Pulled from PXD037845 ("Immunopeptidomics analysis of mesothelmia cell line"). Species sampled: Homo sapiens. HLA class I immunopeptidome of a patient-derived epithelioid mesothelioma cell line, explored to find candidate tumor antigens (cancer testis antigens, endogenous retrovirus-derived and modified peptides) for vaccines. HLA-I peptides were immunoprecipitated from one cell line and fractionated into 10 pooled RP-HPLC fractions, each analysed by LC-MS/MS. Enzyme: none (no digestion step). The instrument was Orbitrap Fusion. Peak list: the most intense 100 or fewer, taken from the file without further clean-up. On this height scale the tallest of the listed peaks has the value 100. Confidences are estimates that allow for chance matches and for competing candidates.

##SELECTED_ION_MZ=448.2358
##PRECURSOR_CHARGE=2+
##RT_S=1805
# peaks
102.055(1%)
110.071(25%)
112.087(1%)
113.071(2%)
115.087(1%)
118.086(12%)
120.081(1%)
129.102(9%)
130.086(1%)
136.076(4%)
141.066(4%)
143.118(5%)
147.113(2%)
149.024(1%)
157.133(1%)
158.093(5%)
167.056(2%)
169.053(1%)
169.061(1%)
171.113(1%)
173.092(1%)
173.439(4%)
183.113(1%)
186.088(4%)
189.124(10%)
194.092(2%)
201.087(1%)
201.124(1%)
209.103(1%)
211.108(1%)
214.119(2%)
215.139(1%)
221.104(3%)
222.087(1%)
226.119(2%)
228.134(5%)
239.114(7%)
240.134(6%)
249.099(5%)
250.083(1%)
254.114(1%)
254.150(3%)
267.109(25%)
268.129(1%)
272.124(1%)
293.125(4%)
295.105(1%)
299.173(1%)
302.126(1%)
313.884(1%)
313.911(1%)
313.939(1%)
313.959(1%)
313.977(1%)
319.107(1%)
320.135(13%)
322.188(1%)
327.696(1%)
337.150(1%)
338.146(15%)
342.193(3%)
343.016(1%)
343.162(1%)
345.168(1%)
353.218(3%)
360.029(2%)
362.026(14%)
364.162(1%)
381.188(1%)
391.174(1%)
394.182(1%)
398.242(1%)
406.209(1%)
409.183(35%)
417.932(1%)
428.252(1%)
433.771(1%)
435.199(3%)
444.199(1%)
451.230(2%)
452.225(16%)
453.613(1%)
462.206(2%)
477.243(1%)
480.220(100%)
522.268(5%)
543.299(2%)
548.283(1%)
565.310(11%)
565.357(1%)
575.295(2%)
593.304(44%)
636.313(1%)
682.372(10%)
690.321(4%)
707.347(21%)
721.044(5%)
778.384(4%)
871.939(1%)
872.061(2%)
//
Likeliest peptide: HEAAALNAV
Match confidence: 99%
Could also be: -
Modifications: none
Intensity explained: 73%
Backbone bonds with an ion: 7 of 8
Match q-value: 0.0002
Observed mass: 894.457 Da
Fragment annotation: y1 +V 118.086, y2 +A 189.124, b2 +HE 267.109, b3 +A 338.146, b4 +A 409.183, b5 +A 480.220, b6 +L 593.304, b7 +N 707.347, b8 +A 778.384, y2-H2O 171.113, y4-H2O 398.242, b2-H2O 249.099, b3-H2O 320.135, b4-H2O 391.174, b5-H2O 462.206, b6-H2O 575.295, b7-NH3 690.321, b7-H2O^2 345.168, a2 239.114, a4 381.188, a5 452.225, a6 565.310, int. NA-CO 158.093, int. EA-CO 173.092, int. NA 186.088, int. EA 201.087, int. AAA 214.119, int. LN 228.134, int. EAA-H2O 254.114, int. EAA 272.124, int. ALN 299.173, int. EAAA 343.162, immonium E 102.055, immonium H 110.071